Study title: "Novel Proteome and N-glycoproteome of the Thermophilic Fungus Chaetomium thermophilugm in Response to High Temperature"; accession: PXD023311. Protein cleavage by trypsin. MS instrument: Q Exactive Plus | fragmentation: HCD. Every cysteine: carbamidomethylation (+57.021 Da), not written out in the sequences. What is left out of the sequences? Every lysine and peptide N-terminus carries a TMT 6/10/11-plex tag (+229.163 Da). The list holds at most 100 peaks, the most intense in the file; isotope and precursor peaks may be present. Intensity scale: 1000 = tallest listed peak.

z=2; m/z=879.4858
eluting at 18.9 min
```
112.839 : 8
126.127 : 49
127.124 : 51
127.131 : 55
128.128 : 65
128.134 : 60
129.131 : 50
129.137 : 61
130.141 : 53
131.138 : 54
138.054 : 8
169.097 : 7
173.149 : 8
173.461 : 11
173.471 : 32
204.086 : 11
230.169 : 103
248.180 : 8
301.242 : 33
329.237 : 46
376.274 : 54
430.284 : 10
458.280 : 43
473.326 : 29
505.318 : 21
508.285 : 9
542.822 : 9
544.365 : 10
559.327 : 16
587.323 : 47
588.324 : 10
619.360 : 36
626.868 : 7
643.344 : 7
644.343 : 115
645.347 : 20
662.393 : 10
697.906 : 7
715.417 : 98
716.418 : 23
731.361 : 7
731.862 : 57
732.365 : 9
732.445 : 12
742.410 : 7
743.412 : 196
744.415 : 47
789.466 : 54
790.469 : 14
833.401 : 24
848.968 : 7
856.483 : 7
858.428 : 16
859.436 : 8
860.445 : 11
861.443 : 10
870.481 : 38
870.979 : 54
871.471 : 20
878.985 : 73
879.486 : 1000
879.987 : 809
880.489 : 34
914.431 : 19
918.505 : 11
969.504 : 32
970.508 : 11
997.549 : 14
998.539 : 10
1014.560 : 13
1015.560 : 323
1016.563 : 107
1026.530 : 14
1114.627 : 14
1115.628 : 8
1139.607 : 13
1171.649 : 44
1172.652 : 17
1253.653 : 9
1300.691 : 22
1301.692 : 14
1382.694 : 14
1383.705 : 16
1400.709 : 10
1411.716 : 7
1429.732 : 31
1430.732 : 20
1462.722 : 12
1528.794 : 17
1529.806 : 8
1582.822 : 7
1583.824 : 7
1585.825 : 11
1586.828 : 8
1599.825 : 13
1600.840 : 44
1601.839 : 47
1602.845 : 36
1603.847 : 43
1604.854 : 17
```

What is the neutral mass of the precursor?
By the relation M = (m/z − 1.00728) × 2, M is 1756.957 Da.

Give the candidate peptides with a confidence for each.
1. VEEGVPEGLNEK (confidence 99%)

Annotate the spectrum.
126.127: reporter ion | 127.124: reporter ion | 127.131: reporter ion | 128.128: reporter ion | 128.134: reporter ion | 129.131: reporter ion | 129.137: reporter ion | 130.141: reporter ion | 131.138: reporter ion | 230.169: cleaved tag | 301.242: a1 | 329.237: b1 | 376.274: y1 | 430.284: a2 | 458.280: b2 | 505.318: y2 | 508.285: y7^2 | 559.327: a3 | 587.323: b3 | 588.324: b3 isotope | 619.360: y3 | 644.343: b4 | 645.347: b4 isotope | 715.417: y4-NH3 | 716.418: y4-NH3 isotope | 732.445: y4 | 743.412: b5 | 744.415: b5 isotope | 789.466: y5 | 790.469: y5 isotope | 870.481: precursor-H2O^2 | 870.979: precursor-NH3^2 | 879.486: precursor^2 | 879.987: precursor^2 isotope | 880.489: precursor^2 2nd isotope | 918.505: y6 | 969.504: b7 | 970.508: b7 isotope | 997.549: y7-H2O | 998.539: y7-NH3 | 1015.560: y7 | 1016.563: y7 isotope | 1026.530: b8 | 1114.627: y8 | 1115.628: y8 isotope | 1139.607: b9 | 1171.649: y9 | 1172.652: y9 isotope | 1253.653: b10 | 1300.691: y10 | 1301.692: y10 isotope | 1382.694: b11 | 1383.705: b11 isotope | 1411.716: y11-H2O | 1429.732: y11 | 1430.732: y11 isotope

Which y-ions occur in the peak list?
y1, y2, y3, y4, y5, y6, y7, y8, y9, y10 and y11.